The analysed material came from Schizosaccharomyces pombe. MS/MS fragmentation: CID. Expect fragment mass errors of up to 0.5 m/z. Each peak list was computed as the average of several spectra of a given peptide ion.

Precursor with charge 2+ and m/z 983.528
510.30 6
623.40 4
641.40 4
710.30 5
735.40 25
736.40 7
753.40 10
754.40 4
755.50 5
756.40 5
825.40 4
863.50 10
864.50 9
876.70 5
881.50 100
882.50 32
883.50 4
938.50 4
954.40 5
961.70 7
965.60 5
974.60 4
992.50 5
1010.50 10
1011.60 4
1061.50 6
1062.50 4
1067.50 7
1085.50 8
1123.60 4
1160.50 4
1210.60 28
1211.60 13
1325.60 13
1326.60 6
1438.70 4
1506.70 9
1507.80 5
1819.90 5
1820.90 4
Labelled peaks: y8 at 881.50 | y9 +E at 1010.50 | y10 +I at 1123.60 | y11 +S at 1210.60 | y12 +D at 1325.60 | y13 +I at 1438.70 | y14++ +A at 755.50 | y16++ +LE at 876.70 | b6 at 641.40 | b7 +D at 756.40 | b10 +SIE at 1085.50 | b14 at 1506.70 | b17 +PTD at 1819.90 | y8-H2O at 863.50 | y9-H2O at 992.50 | b5-H2O at 510.30 | b6-H2O at 623.40 | b8-H2O at 825.40 | b9-H2O at 938.50 | b10-H2O at 1067.50 | precursor-H2O++ at 974.60 | y8 isotope at 882.50 | y9 isotope at 1011.60 | y11 isotope at 1211.60 | y12 isotope at 1326.60 | b14 isotope at 1507.80 | b17 isotope at 1820.90
Hits: {"TLLEAIDSIEPPARPTDK": "99%"}
Calculated monoisotopic mass: 1965.0419 Da
Share of listed intensity explained: 77%
Residues whose order the peaks leave open: T1-L2, L3-E4, P11-R14, P15-D17